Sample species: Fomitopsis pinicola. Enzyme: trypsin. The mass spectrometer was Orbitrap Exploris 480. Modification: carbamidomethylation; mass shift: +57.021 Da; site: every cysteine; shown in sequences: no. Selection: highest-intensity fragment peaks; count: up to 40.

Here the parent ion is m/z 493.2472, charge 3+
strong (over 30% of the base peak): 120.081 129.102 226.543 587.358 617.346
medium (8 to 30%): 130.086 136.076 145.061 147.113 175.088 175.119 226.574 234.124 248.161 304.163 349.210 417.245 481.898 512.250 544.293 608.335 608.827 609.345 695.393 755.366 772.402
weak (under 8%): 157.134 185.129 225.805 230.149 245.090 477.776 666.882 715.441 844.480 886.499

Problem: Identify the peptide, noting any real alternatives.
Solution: NFEDQEKGLLER 0.99

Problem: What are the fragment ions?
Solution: 175.119 [y1], 304.163 [y2], 417.245 [y3], 587.358 [y5], 715.441 [y6], 844.480 [y7], 544.293 [y9^2], 477.776 [y8-18^2], 245.090 [b2-17], 234.124 [a2], 120.081 [F immonium]

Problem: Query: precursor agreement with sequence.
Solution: -0.7 ppm, based on a calculated m/z of 493.2476.